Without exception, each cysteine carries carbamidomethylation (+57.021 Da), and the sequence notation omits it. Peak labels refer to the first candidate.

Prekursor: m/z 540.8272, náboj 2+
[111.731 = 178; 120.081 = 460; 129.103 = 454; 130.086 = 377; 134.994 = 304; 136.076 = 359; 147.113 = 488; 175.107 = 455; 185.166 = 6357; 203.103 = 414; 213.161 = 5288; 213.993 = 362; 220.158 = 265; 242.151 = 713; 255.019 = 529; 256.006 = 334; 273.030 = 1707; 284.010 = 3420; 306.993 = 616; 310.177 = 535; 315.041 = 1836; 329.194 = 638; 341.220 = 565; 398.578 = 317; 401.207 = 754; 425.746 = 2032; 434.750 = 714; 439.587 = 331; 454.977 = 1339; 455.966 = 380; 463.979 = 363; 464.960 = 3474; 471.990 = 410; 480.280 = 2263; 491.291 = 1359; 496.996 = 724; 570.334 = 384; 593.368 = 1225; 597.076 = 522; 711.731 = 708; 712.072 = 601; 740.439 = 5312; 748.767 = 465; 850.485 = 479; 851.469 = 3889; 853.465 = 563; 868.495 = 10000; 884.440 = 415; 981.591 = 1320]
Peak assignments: [(147.113, "y1+"), (310.177, "y2+"), (480.280, "y4+"), (593.368, "y5+"), (740.439, "y6+"), (868.495, "y7+"), (434.750, "y7++"), (981.591, "y8+"), (491.291, "y8++"), (213.161, "b2+"), (341.220, "b3+"), (129.103, "y1-H2O+"), (130.086, "y1-NH3+"), (851.469, "y7-NH3+"), (185.166, "a2+"), (242.151, "internal LQ"), (120.081, "imm F"), (136.076, "imm Y")]
Plausible peptides:
* VLQFLGLYK (confidence 0.99)
Molecular formula: C54H85N11O12
Calculated monoisotopic mass: 1079.6379 Da
Error: +1.8 ppm
Observed mass: 1079.640 Da
Residues whose order the peaks leave open: G6-L7

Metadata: Organism of origin: Homo sapiens. The data were collected using HCD fragmentation.